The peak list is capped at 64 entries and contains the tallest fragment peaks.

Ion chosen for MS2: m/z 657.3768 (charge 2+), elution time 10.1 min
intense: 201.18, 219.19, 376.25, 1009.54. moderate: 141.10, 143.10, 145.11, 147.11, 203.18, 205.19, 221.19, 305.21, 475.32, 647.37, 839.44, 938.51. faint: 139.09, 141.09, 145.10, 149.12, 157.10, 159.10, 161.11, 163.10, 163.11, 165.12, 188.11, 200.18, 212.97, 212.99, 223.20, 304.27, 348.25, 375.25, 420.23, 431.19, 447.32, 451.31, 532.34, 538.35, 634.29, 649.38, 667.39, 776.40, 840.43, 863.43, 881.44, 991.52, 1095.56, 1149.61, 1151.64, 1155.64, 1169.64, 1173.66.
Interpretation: [iTRAQ8plex]-AVGDESK[iTRAQ8plex] - 99%
Modified residues: an iTRAQ 8-plex tag on the N-terminus and an iTRAQ 8-plex tag on K7; Molecular formula: C42[13C]14H96N14[15N]2O19; Matched intensity: 35%; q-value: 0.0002; Measured neutral mass: 1312.739 Da; Residues the ladder does not order: none
What each peak is:
b1	376.25
b2	475.32
y5	839.44
b4	647.37
y6	938.51
tag ion	305.21
y1	451.31
y3	667.39
y2	538.35
b5	776.40
a2	447.32
b3	532.34
a1	348.25
y3-H2O	649.38
b6	863.43

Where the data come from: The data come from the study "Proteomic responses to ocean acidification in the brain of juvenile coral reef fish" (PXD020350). Species sampled: Acanthochromis polyacanthus. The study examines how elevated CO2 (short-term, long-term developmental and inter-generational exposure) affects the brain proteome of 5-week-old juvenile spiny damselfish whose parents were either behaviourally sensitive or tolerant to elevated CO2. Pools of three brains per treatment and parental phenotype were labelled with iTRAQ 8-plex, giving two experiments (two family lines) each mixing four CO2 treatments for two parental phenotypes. Proteolysis was carried out with trypsin. MS used: Q Exactive HF.